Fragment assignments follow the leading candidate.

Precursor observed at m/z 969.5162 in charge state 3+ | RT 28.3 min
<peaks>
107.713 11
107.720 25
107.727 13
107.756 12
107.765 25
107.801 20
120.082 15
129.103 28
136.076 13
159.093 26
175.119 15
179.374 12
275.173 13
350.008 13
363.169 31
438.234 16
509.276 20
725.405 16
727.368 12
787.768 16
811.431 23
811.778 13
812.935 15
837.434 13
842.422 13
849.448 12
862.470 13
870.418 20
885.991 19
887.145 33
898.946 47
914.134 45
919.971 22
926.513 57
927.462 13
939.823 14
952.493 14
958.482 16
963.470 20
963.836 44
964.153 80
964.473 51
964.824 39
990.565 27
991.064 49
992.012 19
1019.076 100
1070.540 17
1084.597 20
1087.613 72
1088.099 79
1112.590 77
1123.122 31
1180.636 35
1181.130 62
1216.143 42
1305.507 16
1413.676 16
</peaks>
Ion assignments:
y1 +R	175.12
y19++	990.57
y20++ +G	1019.08
y21++ +H	1087.61
y22++ +A	1123.12
y23++ +D	1180.64
y24++ +A	1216.14
b3 +TFN	363.17
b8	870.42
a8	842.42
parent-NH3+++	963.84
imm F	120.08
imm Y	136.08
y19++ isotope	991.06
y23++ isotope	1181.13
Proposed peptide: TFNLADAHGPIGTAVIRYPSASPALNPR (0.90)
Modified residues: none; Elemental formula: C130H204N38O38; Theoretical neutral mass: 2905.5199 Da; Error: +2.4 ppm; Share of listed intensity explained: 35%; Bond coverage: 8 of 27; Protein: histidine kinase (DEACI_1294, A0A8S0WX05); Precursor neutral mass: 2905.527 Da; Order not shown by the fragments: T1-N3, P10-P27

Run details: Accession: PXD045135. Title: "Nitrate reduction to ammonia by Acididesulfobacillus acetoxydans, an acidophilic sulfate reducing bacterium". The analysed material came from Acididesulfobacillus acetoxydans. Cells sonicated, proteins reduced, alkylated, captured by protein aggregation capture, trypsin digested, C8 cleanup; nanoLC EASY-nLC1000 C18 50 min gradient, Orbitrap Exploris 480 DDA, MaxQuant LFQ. Conditions of this sample: strain: DSM 29876; material: cells; medium: anoxic basal medium with glycerol and yeast extract; time: mid-exponential phase; treatment: nitrate as electron acceptor (20 mM nitrate). For digestion, trypsin was used. Instrument: Orbitrap Exploris 480, HCD.